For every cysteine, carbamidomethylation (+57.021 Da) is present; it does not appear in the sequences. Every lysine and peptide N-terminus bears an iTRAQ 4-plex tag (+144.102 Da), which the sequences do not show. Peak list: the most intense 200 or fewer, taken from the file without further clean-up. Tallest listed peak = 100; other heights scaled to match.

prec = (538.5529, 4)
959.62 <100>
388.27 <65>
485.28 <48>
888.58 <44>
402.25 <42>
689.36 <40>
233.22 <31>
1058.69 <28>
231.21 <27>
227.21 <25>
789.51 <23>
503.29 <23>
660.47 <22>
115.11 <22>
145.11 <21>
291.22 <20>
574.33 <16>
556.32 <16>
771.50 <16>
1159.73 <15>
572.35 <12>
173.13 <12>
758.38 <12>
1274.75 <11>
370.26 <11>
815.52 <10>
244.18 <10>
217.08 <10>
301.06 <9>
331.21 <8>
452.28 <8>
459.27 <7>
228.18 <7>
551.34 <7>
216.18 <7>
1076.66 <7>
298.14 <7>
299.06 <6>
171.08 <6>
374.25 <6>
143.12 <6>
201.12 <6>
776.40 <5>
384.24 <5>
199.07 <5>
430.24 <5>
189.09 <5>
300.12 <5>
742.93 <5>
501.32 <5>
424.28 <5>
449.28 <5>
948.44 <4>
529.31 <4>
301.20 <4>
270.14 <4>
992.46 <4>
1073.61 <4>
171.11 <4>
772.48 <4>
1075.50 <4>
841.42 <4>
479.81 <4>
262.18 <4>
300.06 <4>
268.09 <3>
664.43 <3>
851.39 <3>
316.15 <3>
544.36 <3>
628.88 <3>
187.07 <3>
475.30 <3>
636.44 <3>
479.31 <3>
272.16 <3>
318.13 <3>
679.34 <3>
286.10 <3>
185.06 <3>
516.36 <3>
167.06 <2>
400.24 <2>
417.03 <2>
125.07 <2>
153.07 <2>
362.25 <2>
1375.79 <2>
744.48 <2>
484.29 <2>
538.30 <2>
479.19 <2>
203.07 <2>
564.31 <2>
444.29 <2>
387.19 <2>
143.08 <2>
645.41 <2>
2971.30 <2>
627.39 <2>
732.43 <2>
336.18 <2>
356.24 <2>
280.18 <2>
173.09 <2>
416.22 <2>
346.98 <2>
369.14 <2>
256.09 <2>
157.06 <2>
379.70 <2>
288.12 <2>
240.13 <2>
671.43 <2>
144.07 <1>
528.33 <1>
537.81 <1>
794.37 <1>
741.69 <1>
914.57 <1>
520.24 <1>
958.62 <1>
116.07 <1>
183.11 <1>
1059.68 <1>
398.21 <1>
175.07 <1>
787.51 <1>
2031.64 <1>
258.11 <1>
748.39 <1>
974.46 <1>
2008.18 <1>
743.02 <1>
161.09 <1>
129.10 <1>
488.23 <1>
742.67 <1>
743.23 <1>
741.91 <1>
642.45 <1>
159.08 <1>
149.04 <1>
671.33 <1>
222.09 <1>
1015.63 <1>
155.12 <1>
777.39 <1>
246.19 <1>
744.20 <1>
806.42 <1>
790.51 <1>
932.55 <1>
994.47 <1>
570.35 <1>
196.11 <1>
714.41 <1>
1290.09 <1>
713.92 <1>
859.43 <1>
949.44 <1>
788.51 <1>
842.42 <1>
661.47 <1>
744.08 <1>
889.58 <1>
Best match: VSATADSTDTVAVEKPK (0.99)
Modifications: only the fixed ones
Calculated monoisotopic mass: 2150.1796 Da
Mass error: +1.3 ppm
Bonds covered: 16 of 16
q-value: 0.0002
Residues whose order the peaks leave open: none
Peak assignments: reporter ion 115.11; internal-VA-CO 143.12; intact tag 145.11; internal-SA 159.08; internal-ST-CO 161.09; internal-ST-H2O 171.08; internal-VA 171.11; internal-AT 173.09; internal-TV-CO 173.13; internal-DS-CO 175.07; internal-TV-H2O 183.11; internal-DS-H2O 185.06; internal-AD 187.07; internal-ST 189.09; internal-TD-H2O 199.07; internal-TV 201.12; internal-DS 203.07; a1 216.18; internal-TD 217.08; b1 244.18; internal-TVA 272.16; internal-TAD 288.12; y1 291.22; internal-DTV-H2O 298.14; internal-TDT-H2O 300.12; internal-DTV 316.15; internal-TDT 318.13; b2 331.21; y2-H2O 370.26; a3 374.25; b3-H2O 384.24; internal-DTVA 387.19; y2 388.27; b3 402.25; a4 475.30; b4-H2O 485.28; internal-VEK 501.32; b4 503.29; b5-H2O 556.32; internal-AVEK 572.35; b5 574.33; y9-H2O^2 628.88; y3 660.47; y3+i 661.47; b6 689.36; b7-H2O 758.38; y4-H2O 771.50; y4-NH3 772.48; b7 776.40; y4 789.51; y4+i 790.51; b8-H2O 859.43; y5 888.58; y5+i 889.58; y6 959.62; b9-H2O 974.46; b9 992.46; y7 1058.69; b10-H2O 1075.50; y8 1159.73; y9 1274.75; y10 1375.79

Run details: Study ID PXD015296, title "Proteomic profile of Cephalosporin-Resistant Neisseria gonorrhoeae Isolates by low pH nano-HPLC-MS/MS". The sample was sourced from Neisseria gonorrhoeae. Recorded for this sample: material: cells; medium: GC agar; time: 20 h growth; extract: whole-cell lysate, tryptic peptides; itraq channels: reference strain ATCC 49226 (114) and three cephalosporin-resistant clinical isolates (115, 116, 117). Protein digestion was performed with trypsin. Mass spectrometer used: Q Exactive.